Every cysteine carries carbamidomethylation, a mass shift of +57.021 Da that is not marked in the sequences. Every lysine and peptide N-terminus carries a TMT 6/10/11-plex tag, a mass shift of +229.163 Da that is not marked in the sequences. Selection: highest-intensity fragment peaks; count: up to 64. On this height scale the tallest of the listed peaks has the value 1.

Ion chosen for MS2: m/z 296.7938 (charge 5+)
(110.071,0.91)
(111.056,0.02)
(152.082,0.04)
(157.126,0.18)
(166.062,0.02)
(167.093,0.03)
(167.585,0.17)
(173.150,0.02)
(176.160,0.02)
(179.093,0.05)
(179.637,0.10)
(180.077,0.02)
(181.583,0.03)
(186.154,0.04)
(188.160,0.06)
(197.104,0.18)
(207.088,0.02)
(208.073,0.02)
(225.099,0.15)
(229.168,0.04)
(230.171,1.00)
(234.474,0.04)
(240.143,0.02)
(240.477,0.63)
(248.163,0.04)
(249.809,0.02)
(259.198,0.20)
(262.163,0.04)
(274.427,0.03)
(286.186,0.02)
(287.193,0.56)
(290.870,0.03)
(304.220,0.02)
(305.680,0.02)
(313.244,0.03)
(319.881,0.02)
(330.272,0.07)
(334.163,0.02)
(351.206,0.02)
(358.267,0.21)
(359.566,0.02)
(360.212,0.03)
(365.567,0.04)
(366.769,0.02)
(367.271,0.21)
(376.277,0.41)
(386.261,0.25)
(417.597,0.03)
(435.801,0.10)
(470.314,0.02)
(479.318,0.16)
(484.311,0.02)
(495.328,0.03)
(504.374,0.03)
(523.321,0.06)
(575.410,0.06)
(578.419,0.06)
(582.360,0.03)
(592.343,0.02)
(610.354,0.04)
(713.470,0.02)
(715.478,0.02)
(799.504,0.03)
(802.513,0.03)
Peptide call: GVHSHKK, very high
Theoretical neutral mass: 1478.9290 Da | Share of listed intensity explained: 69% | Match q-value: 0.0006 | Organism: Mus musculus | Neutral mass: 1478.933 Da | Order not fixed by the main ion series: none
Ions assigned: y(1) at 376.277, y(2)^2+ at 367.271, y(3)^2+ at 435.801, y(3)^3+ at 290.870, y(4)^2+ at 479.318, y(4)^3+ at 319.881, y(5)^3+ at 365.567, b(1) at 287.193, b(2) at 386.261, b(3) at 523.321, b(3)^2+ at 262.163, b(4) at 610.354, b(4)^2+ at 305.680, b(5)^3+ at 249.809, y(4)-H2O^2+ at 470.314, b(4)-H2O at 592.343, a(1) at 259.198, a(2) at 358.267, a(3) at 495.328, a(4) at 582.360, internal-HS-CO at 197.104, internal-HS-H2O at 207.088, internal-HS at 225.099, immonium H at 110.071, whole tag at 230.171

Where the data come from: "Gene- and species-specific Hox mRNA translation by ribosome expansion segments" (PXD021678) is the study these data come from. The sample analysed here came from Mus musculus. Experimental condition: strain: C3H/10T1/2; material: cell lysate; extract: 4xS1m aptamer RNA pulldown, RNase A eluate. The peptides result from digestion with trypsin. Instrument: LTQ Orbitrap Elite (fragmentation by HCD).